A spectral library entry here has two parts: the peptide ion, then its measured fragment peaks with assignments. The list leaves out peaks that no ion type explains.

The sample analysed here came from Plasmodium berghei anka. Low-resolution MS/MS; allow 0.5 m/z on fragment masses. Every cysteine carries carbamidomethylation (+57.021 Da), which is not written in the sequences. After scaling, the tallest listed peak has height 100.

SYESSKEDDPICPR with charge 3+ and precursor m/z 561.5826
223.1 | 100% [a2] / 642.3 | 80% [y5] /
432.2 | 24% [y3] / 643.3 | 20% [y5 isotope] /
1001.4 | 20% [y8] / 872.3 | 16% [y7] /
251.1 | 14% [b2] / 716.8 | 12% [y12++] /
272.2 | 12% [y2] / 757.3 | 11% [y6] /
545.3 | 10% [y4] / 175.2 | 10% [y1] /
1002.4 | 10% [y8 isotope] / 321.9 | 9% [y5++] /
565.4 | 8% [y9++] / 414.2 | 6% [y3-H2O] /
433.1 | 5% [y3 isotope] / 546.2 | 5% [y4 isotope] /
873.3 | 5% [y7 isotope] / 758.3 | 4% [y6 isotope]
Chance of being right: 99%

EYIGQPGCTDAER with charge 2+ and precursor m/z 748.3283
905.4 | 100% [y8] / 265.1 | 41% [a2] /
906.4 | 40% [y8 isotope] / 1090.4 | 33% [y10] /
293.1 | 25% [b2] / 375.2 | 21% [y3] /
1091.4 | 17% [y10 isotope] / 175.1 | 15% [y1] /
808.3 | 11% [y7] / 136.1 | 10% [Y immonium] /
1203.5 | 8% [y11] / 275.1 | 8% [b2-H2O] /
388.2 | 7% [b3-H2O] / 1073.4 | 6% [y10-NH3] /
809.3 | 5% [y7 isotope] / 1204.6 | 4% [y11 isotope] /
1033.4 | 4% [y9] / 406.1 | 4% [b3] /
751.3 | 4% [y6] / 490.2 | 4% [y4] /
287.1 | 4% [y2-NH3] / 1074.3 | 4% [y10-NH3 isotope] /
1016.4 | 4% [y9-NH3] / 445.2 | 3% [b4-H2O] /
304.1 | 3% [y2]
Chance of being right: 99%

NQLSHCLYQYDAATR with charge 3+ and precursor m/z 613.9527
696.2 | 100% [y6] / 418.2 | 85% [y4] /
533.2 | 83% [y5] / 824.2 | 67% [y7] /
175.2 | 39% [y1] / 825.3 | 37% [y7 isotope] /
243.1 | 35% [b2] / 987.3 | 35% [y8] /
697.2 | 32% [y6 isotope] / 534.3 | 30% [y5 isotope] /
740.2 | 29% [b6] / 1016.3 | 29% [b8] /
1260.4 | 28% [y10] / 347.1 | 28% [y3] /
799.3 | 27% [y13++] / 699.3 | 27% [y11++] /
339.1 | 24% [b3-NH3] / 988.3 | 24% [y8 isotope] /
723.2 | 23% [b6-NH3] / 276.2 | 19% [y2] /
580.2 | 19% [b5]
Chance of being right: 99%